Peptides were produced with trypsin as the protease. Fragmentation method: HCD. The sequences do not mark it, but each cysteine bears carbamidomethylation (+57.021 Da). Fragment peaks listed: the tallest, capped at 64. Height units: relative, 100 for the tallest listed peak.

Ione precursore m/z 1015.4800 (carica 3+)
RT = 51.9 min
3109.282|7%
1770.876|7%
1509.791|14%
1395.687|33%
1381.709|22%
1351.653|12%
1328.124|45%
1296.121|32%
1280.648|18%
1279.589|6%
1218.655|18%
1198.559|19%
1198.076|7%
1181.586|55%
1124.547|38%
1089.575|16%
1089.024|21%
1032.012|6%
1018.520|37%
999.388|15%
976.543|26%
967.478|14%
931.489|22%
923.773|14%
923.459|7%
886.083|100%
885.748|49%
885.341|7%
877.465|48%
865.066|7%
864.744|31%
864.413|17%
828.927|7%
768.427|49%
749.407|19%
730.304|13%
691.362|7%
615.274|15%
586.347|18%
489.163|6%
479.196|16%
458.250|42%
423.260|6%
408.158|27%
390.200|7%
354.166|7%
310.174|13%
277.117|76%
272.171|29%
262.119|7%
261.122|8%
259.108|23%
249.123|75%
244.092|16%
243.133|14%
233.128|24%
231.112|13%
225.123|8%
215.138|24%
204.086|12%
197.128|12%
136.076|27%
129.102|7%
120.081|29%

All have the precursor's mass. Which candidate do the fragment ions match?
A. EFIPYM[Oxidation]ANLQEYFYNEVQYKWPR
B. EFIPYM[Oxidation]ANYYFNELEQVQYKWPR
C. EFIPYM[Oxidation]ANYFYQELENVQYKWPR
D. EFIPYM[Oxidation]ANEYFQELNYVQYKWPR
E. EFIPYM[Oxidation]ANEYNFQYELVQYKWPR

Candidate E: EFIPYM[Oxidation]ANEYNFQYELVQYKWPR.

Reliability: 0.99
Fragment assignments: 272.171 [y2+], 458.250 [y3+], 586.347 [y4+], 749.407 [y5+], 877.465 [y6+], 976.543 [y7+], 1218.655 [y9+], 1381.709 [y10+], 691.362 [y10++], 1509.791 [y11+], 828.927 [y12++], 1770.876 [y13+], 967.478 [y14++], 1032.012 [y15++], 1089.024 [y16++], 1124.547 [y17++], 1198.076 [y18++], 1279.589 [y19++], 1328.124 [y20++], 885.748 [y20+++], 277.117 [b2+], 390.200 [b3+], 1296.121 [y20-CH4SO++], 259.108 [b2-H2O+], 249.123 [a2+], 215.138 [internal EL-CO], 225.123 [internal EL-H2O], 233.128 [internal PY-CO], 243.133 [internal EL], 244.092 [internal NE], 261.122 [internal PY], 262.119 [internal NF], 408.158 [internal PYM[Oxidation]], 479.196 [internal PYM[Oxidation]A], 120.081 [imm(F)], 136.076 [imm(Y)], 886.083 [y20+++ M+1]